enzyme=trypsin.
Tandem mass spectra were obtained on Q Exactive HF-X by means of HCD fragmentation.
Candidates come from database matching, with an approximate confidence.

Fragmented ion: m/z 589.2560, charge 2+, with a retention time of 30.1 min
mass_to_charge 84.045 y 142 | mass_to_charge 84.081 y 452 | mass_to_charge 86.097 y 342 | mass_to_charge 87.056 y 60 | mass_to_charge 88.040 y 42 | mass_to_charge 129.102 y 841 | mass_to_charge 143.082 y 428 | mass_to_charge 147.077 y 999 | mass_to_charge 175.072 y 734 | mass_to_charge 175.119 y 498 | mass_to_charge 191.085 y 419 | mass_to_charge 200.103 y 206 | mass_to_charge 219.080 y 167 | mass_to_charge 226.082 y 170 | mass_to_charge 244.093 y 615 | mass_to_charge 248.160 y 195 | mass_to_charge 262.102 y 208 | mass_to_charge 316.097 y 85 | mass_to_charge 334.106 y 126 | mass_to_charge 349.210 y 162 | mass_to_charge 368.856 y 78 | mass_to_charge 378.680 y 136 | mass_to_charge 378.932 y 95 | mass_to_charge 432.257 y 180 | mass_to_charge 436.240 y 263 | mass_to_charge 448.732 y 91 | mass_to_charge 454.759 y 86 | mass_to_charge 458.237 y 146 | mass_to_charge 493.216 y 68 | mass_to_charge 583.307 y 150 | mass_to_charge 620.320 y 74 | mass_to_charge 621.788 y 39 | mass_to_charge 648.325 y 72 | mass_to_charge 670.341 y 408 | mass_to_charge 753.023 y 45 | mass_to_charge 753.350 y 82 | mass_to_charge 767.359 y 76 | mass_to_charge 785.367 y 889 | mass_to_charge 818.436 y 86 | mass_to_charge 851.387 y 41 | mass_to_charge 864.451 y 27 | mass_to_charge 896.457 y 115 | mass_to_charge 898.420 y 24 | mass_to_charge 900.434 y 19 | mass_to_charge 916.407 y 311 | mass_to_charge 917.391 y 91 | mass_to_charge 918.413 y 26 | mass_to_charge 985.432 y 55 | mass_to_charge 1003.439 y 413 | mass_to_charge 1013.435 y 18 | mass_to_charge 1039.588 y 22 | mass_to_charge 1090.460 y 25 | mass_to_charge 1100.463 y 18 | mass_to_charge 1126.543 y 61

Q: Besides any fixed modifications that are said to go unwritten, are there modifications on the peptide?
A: No.

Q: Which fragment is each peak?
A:
248.160: y2 +TK
349.210: y3 +T
436.240: y4 +S
583.307: y5 +F
670.341: y6 +S
785.367: y7 +D
916.407: y8 +M
1003.439: y9 +S
175.072: b2 +SS
262.102: b3 +S
129.102: y1-H2O
767.359: y7-H2O
985.432: y9-H2O
493.216: y9-H2O++
244.093: b3-H2O
147.077: a2
191.085: internal-SM-CO
219.080: internal-SM
316.097: internal-SMD-H2O
334.106: internal-SMD
84.081: immonium K-NH3
88.040: immonium D

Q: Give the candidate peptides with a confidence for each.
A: SSSMDSFSTTK
Estimated probability: 99%

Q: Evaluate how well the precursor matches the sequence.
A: The deviation from the calculated m/z of 589.2557 is +0.5 ppm.

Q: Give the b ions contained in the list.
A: b2 and b3.